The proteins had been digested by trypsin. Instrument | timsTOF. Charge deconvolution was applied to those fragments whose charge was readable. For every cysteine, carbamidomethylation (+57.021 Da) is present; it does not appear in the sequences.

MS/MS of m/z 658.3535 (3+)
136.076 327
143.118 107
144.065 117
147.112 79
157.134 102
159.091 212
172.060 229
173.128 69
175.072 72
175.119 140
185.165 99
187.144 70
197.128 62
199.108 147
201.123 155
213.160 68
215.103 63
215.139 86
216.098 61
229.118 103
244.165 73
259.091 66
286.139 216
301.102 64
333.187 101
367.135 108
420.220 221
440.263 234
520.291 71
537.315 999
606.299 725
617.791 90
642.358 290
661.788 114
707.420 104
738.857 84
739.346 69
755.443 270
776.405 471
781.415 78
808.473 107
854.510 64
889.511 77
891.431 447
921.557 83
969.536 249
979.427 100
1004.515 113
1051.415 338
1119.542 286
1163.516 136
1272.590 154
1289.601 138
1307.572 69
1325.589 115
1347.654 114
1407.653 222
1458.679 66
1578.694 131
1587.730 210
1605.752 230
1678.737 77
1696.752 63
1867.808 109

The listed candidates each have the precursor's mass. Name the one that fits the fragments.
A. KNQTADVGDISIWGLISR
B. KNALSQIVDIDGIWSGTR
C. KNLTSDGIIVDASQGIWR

Answer: B

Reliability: almost certain
Labelled peaks:
ion	m/z
immonium W	159.091
y1	175.119
IDG internal	286.139
y3	333.187
y4	420.220
y5	606.299
b6	642.358
b7	755.443
y7	776.405
b8	854.510
y8	891.431
b9	969.536
y9	1004.515
y10	1119.542